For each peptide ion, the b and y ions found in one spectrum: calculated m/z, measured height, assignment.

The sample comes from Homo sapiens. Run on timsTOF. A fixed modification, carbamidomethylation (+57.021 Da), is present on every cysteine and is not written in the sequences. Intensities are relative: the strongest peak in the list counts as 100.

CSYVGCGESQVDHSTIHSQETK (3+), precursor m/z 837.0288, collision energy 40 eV
248.070  41% b2; 377.203  38% y3; 411.133  100% b3; 510.202  39% b4; 592.294  14% y5;
727.254  35% b6; 729.353  36% y6; 784.275  32% b7; 798.884  36% y14++; 834.325  21% b15++;
842.437  41% y7; 863.406  29% y15++; 891.916  55% y16++; 943.484  44% y8; 971.932  58% y17++;
1000.442  76% y18++; 1049.977  45% y19++; 1131.508  70% y20++; 1167.575  12% y10; 1175.024  51% y21++

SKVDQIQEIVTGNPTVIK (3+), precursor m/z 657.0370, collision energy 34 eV
315.203  47% b3; 359.265  46% y3; 415.243  73% y8++; 430.230  11% b4; 460.313  35% y4;
464.740  100% b8++; 464.777  55% y9++; 521.282  60% b9++; 557.366  52% y5; 558.288  42% b5;
570.817  8% b10++; 671.372  65% b6; 671.409  49% y6; 728.430  17% y7; 755.399  75% b14++;
770.441  56% y14++; 799.431  100% b7; 829.478  45% y8; 928.473  49% b8; 928.546  69% y9;
1041.557  59% b9; 1140.626  57% b10; 1170.673  12% y11

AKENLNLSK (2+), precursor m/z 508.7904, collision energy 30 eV
329.182  100% b3; 347.229  89% y3; 461.272  36% y4; 574.356  53% y5; 670.352  65% b6;
688.399  53% y6; 817.441  98% y7

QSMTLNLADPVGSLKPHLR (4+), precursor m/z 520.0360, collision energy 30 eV
448.186  94% b4; 454.277  61% y8++; 503.811  58% y9++; 522.315  42% y4; 552.338  97% y10++;
561.270  11% b5; 609.851  57% y11++; 645.370  47% y12++; 650.410  26% y5; 675.313  87% b6;
763.494  35% y6; 788.397  30% b7; 815.475  27% y15++; 850.526  19% y7; 907.547  100% y8;
1006.616  5% y9; 1103.668  18% y10

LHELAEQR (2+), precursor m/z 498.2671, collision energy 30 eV
251.150  28% b2; 303.178  23% y2; 380.193  100% b3; 432.220  30% y3; 503.257  52% y4;
564.314  58% b5; 616.341  64% y5; 693.357  31% b6; 745.384  96% y6; 882.443  23% y7

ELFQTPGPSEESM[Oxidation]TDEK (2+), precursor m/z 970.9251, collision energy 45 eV
243.134  56% b2; 391.182  69% y3; 518.261  38% b4; 619.309  58% b5; 716.361  81% b6;
726.297  100% y6; 773.383  79% b7; 1086.510  58% b10; 1168.467  24% y10; 1215.553  33% b11;
1225.489  47% y11; 1322.542  69% y12; 1423.589  36% y13

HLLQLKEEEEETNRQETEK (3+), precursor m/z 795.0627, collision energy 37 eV
364.234  81% b3; 377.203  11% y3; 605.377  88% b5; 632.294  73% y10++; 696.815  91% y11++;
790.405  65% y6; 862.515  61% b7; 946.448  100% y15++; 1067.019  94% y17++; 1123.561  96% y18++;
1378.685  33% b11

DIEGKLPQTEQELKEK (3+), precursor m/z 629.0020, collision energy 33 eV
358.161  15% b3; 404.250  43% y3; 517.334  49% y4; 615.322  36% y10++; 646.377  75% y5;
764.422  37% y13++; 774.436  6% y6; 828.944  56% y14++; 1004.526  100% y8; 1111.563  19% b10;
1229.637  6% y10; 1342.721  41% y11

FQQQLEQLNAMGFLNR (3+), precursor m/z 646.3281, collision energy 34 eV
402.246  47% y3; 518.274  57% y9++; 532.251  100% b4; 582.303  30% y10++; 606.336  37% y5;
645.336  14% b5; 737.376  40% y6; 808.413  82% y7; 922.456  33% y8; 1015.521  63% b8;
1035.540  36% y9

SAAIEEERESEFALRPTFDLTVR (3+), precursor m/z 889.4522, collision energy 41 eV
488.319  34% y4; 603.346  61% y5; 718.406  57% y12++; 826.444  57% y14++; 859.921  100% b15++;
948.515  16% y8; 969.016  54% y16++; 1090.019  60% b19++; 1197.085  30% b21++; 1231.544  72% b11

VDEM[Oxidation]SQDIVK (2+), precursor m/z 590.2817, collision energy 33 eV
215.103  97% b2; 474.292  82% y4; 602.351  96% y5; 689.383  78% y6; 836.418  17% y7;
934.382  40% b8; 1033.451  49% b9; 1080.488  100% y9

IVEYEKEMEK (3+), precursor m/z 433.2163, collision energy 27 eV
407.196  74% y3; 478.723  100% y7++; 536.238  62% y4; 664.333  49% y5; 793.376  73% y6;
956.439  29% y7; 1085.482  49% y8

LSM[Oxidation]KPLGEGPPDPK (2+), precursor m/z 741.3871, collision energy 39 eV
244.166  42% y2; 359.193  29% y3; 743.412  100% b7; 1123.582  67% b11; 1238.609  43% b12

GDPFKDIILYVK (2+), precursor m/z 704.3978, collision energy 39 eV
246.181  23% y2; 270.108  34% b3; 409.245  84% y3; 417.177  25% b4; 522.329  55% y4;
545.272  17% b5; 635.413  47% y5; 660.299  26% b6; 748.497  15% y6; 773.383  30% b7;
863.524  100% y7; 886.467  59% b8; 991.619  28% y8; 999.551  35% b9; 1138.687  12% y9;
1162.614  12% b10; 1235.740  12% y10; 1261.683  10% b11